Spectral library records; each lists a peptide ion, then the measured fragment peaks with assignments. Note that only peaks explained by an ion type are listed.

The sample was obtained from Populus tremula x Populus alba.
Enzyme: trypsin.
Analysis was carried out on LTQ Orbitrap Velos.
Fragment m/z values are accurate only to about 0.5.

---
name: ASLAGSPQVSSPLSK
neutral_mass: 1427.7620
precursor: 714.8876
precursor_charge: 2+
mz: [1157.76,1087.69,1086.66,1068.74,1030.66,1029.62,985.53,943.65,942.57,812.52,811.55,793.51,705.67,636.04,618.29,570.40,531.29,487.30,472.10,469.26,444.28,343.24,254.15]
intensity: [11,28,44,7,8,16,9,34,100,6,10,12,66,24,36,8,15,13,10,18,24,8,8]
assignment: ["y12","y11 isotope","y11","y11-H2O","y10 isotope","y10","b11","y9 isotope","y9","b9 isotope","b9","b9-H2O","precursor-H2O++","y13++","y6","y12-H2O++","y5","b6","y9++","b6-H2O","y4","b4","b3-H2O"]
Posterior probability: 99%